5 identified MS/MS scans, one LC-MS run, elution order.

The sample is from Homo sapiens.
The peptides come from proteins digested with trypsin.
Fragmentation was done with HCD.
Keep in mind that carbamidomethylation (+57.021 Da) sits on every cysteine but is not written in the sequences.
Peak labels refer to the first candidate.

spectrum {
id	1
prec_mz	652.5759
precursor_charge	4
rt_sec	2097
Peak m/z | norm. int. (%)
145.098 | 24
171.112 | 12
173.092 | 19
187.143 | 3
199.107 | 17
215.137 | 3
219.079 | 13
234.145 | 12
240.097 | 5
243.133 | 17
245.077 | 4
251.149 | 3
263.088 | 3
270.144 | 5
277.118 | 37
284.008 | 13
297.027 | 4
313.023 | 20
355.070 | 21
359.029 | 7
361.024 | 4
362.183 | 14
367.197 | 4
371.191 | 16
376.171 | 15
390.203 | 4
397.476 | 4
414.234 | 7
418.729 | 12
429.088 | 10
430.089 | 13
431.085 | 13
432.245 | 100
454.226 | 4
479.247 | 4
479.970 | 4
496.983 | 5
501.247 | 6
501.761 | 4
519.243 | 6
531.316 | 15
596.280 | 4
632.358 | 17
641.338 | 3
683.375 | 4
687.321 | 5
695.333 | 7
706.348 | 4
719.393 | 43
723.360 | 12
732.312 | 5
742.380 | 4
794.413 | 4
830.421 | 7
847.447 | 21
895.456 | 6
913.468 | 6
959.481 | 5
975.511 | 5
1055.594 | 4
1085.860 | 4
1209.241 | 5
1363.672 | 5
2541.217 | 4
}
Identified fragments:
| m/z | ion |
|---|---|
| 432.245 | y4 |
| 719.393 | y7 |
| 145.098 | a2 |
| 847.447 | y8 |
| 173.092 | b2 |
| 632.358 | y6 |
| 199.107 | PT internal |
| 371.191 | b4 |
| 531.316 | y5 |
| 219.079 | M(+15.99)A internal |
| 234.145 | y2 |
| 171.112 | PT-CO internal |
| 414.234 | y4-H2O |
| 830.421 | y8-NH3 |
| 695.333 | b8-H2O |
| 895.456 | b10-H2O |
| 913.468 | b10 |
| 1363.672 | y13 |
| 975.511 | y9 |
| 270.144 | b3 |
| 367.197 | APTP internal |
| 479.247 | y9-H2O 2+ |
| 454.226 | PTPAS internal |
| 794.413 | b9-H2O |
| 187.143 | TI-CO internal |
| 215.137 | TI internal |
Best match: TAPTPASSVTIM(+15.99)ATDTAQQSTVPTSK (confidence 90%)
Mods: oxidation on M12 | Monoisotopic mass: 2606.2745 Da | Error: -0.0 ppm | Protein match: Podocalyxin (PODXL, O00592) | Position in protein: 45-70 | Observed mass: 2606.274 Da

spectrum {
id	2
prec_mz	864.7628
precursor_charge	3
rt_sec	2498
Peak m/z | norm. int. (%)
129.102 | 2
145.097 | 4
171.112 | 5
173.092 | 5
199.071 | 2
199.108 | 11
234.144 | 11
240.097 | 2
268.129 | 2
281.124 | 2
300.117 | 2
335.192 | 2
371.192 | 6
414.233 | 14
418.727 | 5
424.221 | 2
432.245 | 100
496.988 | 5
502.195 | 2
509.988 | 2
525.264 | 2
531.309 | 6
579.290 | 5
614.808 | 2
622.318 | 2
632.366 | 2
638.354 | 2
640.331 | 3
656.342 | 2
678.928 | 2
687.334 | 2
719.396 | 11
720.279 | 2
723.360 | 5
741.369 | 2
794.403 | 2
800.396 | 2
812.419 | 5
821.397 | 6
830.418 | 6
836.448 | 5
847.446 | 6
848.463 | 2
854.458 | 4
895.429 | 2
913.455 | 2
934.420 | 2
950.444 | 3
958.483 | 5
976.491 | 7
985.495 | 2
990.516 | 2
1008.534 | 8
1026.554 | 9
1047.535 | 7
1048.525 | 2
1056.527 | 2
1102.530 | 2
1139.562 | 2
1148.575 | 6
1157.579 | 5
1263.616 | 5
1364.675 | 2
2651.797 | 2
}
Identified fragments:
| m/z | ion |
|---|---|
| 432.245 | y4 |
| 414.233 | y4-H2O |
| 719.396 | y7 |
| 199.108 | PT internal |
| 234.144 | y2 |
| 1026.554 | b11 |
| 1008.534 | b11-H2O |
| 976.491 | y9 |
| 1047.535 | y10 |
| 1148.575 | y11 |
| 531.309 | y5 |
| 847.446 | y8 |
| 371.192 | b4 |
| 830.418 | y8-NH3 |
| 1157.579 | b12 |
| 958.483 | y9-H2O |
| 812.419 | b9 |
| 171.112 | PT-CO internal |
| 1263.616 | y12 |
| 173.092 | b2 |
| 145.097 | a2 |
| 632.366 | y6 |
| 913.455 | b10 |
| 1139.562 | b12-H2O |
| 1364.675 | y13 |
| 794.403 | b9-H2O |
| 335.192 | y3 |
| 1102.530 | y22-H2O 2+ |
| 129.102 | y1-H2O |
Best match: TAPTPASSVTIMATDTAQ(+0.98)QSTVPTSK (confidence 98%)
Mods: deamidation on Q18 | Monoisotopic mass: 2591.2636 Da | Error: +1.1 ppm | Protein match: Podocalyxin (PODXL, O00592) | Position in protein: 45-70 | Observed mass: 2591.267 Da

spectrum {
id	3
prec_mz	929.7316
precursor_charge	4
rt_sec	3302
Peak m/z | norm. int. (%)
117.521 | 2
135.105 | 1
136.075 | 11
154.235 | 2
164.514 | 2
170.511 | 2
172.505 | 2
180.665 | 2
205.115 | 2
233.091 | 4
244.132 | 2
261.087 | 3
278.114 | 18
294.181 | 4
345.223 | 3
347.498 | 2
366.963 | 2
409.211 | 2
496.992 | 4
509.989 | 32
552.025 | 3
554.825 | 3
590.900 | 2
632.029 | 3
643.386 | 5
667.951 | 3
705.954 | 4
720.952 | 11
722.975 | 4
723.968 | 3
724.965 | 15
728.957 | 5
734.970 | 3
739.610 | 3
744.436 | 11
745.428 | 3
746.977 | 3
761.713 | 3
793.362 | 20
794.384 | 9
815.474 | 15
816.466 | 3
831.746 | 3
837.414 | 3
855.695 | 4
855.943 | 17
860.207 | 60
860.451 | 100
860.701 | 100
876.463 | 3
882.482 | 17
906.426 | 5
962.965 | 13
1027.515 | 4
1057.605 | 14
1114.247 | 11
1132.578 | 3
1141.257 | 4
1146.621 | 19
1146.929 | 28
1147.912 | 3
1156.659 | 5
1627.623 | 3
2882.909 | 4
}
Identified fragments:
| m/z | ion |
|---|---|
| 860.701 | y31 4+ 2nd isotope |
| 860.451 | y31 4+ isotope |
| 860.207 | y31 4+ |
| 1146.621 | y31 3+ |
| 278.114 | b2 |
| 882.482 | y23 3+ |
| 815.474 | y8 |
| 1057.605 | y10 |
| 1114.247 | y30 3+ |
| 136.075 | imm Y |
| 744.436 | y7 |
| 1156.659 | y11 |
| 643.386 | y6 |
| 261.087 | b2-NH3 |
| 345.223 | y3 |
Best match: YNPPVDATPDTRELEFNEIKTQVELATGQLGLR with an M+1 precursor (confidence 90%)
Mods: none | Monoisotopic mass: 3713.8901 Da | Protein match: DDB1- and CUL4-associated factor 11 (DCAF11, Q8TEB1) | Position in protein: 91-123 | Observed mass: 3714.897 Da (M+1 peak)

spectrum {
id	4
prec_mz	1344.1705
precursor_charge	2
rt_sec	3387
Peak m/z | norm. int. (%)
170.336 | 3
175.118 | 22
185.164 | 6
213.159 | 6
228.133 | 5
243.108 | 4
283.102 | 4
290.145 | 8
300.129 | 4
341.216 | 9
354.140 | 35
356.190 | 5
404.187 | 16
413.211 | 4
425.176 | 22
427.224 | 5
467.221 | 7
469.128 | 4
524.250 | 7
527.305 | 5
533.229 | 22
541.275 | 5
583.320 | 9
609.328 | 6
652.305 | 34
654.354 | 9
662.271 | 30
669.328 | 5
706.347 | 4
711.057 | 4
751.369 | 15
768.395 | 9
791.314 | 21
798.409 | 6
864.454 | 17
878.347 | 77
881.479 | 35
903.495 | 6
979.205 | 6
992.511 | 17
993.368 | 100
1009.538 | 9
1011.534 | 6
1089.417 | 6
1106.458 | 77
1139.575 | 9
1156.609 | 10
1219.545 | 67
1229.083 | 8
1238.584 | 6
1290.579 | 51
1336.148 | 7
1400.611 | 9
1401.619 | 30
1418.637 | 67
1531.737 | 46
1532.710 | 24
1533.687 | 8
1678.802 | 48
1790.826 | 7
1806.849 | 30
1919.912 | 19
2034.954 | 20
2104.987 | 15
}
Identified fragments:
| m/z | ion |
|---|---|
| 993.368 | y8 |
| 1106.458 | y9 |
| 878.347 | y7 |
| 1418.637 | y12 |
| 1219.545 | y10 |
| 1290.579 | y11 |
| 1678.802 | y14 |
| 1531.737 | y13 |
| 881.479 | b10 |
| 662.271 | y5 |
| 1401.619 | y12-NH3 |
| 1806.849 | y15 |
| 533.229 | y4 |
| 175.118 | y1 |
| 791.314 | y6 |
| 1919.912 | y16 |
| 864.454 | b10-NH3 |
| 992.511 | b11-NH3 |
| 404.187 | y3 |
| 2104.987 | y18 |
| 751.369 | b9-NH3 |
| 1156.609 | b12 |
| 583.320 | b7 |
| 1139.575 | b12-NH3 |
| 768.395 | b9 |
| 654.354 | b8 |
| 1009.538 | b11 |
| 1400.611 | y12-H2O |
| 341.216 | b3 |
| 1229.083 | y23-H2O 2+ |
| 290.145 | y2 |
| 185.164 | a2 |
| 1089.417 | y9-NH3 |
| 213.159 | b2 |
| 356.190 | NLQ internal |
| 228.133 | VQ internal |
| 243.108 | QGG internal |
| 300.129 | QGGG internal |
Best match: LVQGGGAANLQFIQALLDSEEENDR (confidence 99%)
Mods: none | Monoisotopic mass: 2686.3198 Da | Error: +2.5 ppm | Protein match: DDB1- and CUL4-associated factor 11 (DCAF11, Q8TEB1) | Position in protein: 57-81 | Observed mass: 2686.326 Da

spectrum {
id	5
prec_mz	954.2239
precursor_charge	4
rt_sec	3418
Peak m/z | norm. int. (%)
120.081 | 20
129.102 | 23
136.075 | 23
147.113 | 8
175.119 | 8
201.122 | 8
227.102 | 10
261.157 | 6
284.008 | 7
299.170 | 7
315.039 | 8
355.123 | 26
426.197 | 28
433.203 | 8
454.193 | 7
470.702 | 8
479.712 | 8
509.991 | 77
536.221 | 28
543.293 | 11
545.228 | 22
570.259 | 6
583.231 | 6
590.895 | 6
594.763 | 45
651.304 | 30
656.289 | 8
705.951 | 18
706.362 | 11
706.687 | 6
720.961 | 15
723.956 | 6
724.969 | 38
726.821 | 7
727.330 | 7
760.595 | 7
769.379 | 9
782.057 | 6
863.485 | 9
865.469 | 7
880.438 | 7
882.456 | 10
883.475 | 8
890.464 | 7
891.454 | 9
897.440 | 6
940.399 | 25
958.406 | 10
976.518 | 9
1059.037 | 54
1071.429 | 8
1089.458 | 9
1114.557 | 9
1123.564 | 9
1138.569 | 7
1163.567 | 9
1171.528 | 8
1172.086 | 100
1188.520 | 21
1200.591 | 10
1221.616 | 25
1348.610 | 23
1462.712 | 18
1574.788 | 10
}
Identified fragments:
| m/z | ion |
|---|---|
| 1172.086 | y22 2+ |
| 1059.037 | y20 2+ |
| 355.123 | b3-NH3 |
| 1221.616 | y23 2+ |
| 940.399 | b9-H2O |
| 1348.610 | y12 |
| 136.075 | imm Y |
| 129.102 | y1-H2O |
| 1188.520 | b11 |
| 120.081 | imm F |
| 706.362 | y20 3+ |
| 543.293 | PFGGAI internal |
| 227.102 | PE internal |
| 1574.788 | y14 |
| 958.406 | b9 |
| 1123.564 | y21 2+ |
| 1089.458 | b10 |
| 1163.567 | y22-NH3 2+ |
| 1114.557 | y21-H2O 2+ |
| 201.122 | SI internal |
| 147.113 | y1 |
| 1071.429 | b10-H2O |
| 433.203 | y4 |
| 299.170 | IGQ internal |
| 454.193 | b4-NH3 |
| 583.231 | b5-NH3 |
| 570.259 | y5 |
Best match: QENVEAEASMVIAVPEPFGGAIIIGQESITYHNGDK (confidence 90%)
Mods: none | Monoisotopic mass: 3812.8567 Da | Error: +2.6 ppm | Protein match: DNA damage-binding protein 1 (DDB1, Q16531) | Position in protein: 209-244 | Observed mass: 3812.866 Da